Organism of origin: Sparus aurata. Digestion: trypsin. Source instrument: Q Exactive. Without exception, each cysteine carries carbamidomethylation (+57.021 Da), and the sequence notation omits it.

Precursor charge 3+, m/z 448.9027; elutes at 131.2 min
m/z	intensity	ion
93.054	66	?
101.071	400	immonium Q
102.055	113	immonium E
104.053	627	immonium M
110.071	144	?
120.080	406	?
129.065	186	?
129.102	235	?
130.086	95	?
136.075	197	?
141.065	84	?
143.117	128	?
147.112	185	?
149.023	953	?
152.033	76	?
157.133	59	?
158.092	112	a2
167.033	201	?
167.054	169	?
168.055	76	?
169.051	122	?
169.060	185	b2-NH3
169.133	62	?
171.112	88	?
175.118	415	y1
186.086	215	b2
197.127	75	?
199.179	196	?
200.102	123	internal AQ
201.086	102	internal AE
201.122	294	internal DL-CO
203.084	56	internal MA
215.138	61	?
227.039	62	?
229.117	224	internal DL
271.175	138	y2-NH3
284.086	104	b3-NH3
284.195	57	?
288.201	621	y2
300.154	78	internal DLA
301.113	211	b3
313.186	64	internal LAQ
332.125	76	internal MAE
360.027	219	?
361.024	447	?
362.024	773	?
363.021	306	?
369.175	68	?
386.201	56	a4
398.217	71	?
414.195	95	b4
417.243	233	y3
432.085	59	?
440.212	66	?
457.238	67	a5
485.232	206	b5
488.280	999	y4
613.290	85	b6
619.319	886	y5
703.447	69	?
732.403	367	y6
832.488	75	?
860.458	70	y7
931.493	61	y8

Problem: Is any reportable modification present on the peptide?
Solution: Nope.

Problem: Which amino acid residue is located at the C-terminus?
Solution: R, that is, arginine.

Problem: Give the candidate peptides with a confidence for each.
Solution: GQDLAQLMAEIR (very high, 99%)

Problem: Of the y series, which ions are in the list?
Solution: y1, y2, y3, y4, y5, y6, y7 and y8.

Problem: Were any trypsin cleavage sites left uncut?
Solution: Zero missed sites.

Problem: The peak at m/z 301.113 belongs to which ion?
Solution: m/z 301.113 is due to b3, that is, the first 3 residues (GQD), charge 1+.